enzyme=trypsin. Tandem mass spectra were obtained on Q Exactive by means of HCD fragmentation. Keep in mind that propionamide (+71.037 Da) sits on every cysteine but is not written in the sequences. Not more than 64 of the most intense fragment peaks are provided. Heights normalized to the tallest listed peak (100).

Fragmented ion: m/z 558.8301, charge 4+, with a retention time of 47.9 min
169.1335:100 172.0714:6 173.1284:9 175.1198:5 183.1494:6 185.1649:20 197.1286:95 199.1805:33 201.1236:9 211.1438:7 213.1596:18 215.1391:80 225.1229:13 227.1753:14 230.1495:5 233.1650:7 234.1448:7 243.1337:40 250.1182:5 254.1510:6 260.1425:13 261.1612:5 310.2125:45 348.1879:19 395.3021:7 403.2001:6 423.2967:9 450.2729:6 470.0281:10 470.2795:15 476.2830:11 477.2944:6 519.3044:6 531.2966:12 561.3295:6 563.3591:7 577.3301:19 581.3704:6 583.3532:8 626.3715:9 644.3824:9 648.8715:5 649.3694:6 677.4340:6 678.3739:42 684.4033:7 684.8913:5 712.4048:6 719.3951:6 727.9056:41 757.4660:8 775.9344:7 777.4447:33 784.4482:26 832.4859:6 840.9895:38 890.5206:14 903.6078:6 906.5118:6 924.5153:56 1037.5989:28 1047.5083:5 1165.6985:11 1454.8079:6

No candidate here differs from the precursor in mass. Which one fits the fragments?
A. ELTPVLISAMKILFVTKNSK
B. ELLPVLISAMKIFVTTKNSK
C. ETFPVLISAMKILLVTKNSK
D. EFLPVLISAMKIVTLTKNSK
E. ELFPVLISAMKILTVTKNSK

B, that is, ELLPVLISAMKIFVTTKNSK.

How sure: 99%
Annotation: 169.1335 (int. PV-CO), 173.1284 (int. IS-CO), 183.1494 (int. LP-CO), 185.1649 (int. VL-CO), 197.1286 (int. PV), 199.1805 (int. LL-CO), 201.1236 (int. IS), 211.1438 (int. LP), 213.1596 (int. VL), 215.1391 (a2), 225.1229 (b2-H2O), 227.1753 (int. LL), 230.1495 (int. TK), 233.1650 (int. IF-CO), 234.1448 (y2), 243.1337 (b2), 260.1425 (int. MK), 261.1612 (int. IF), 310.2125 (int. LPV), 348.1879 (y3), 403.2001 (int. ISAM), 423.2967 (int. LLPV), 470.0281 (y17++++), 470.2795 (y17++++ isotope), 476.2830 (y4), 519.3044 (y9++), 577.3301 (y5), 581.3704 (int. PVLISA), 583.3532 (y10++), 626.3715 (y17+++), 648.8715 (y11++), 649.3694 (y11++ isotope), 678.3739 (y6), 719.3951 (y13-NH3++), 727.9056 (y13++), 775.9344 (y14-NH3++), 777.4447 (y7), 784.4482 (y14++), 840.9895 (y15++), 890.5206 (y16++), 906.5118 (y8-H2O), 924.5153 (y8), 1037.5989 (y9), 1165.6985 (y10), 1454.8079 (y13)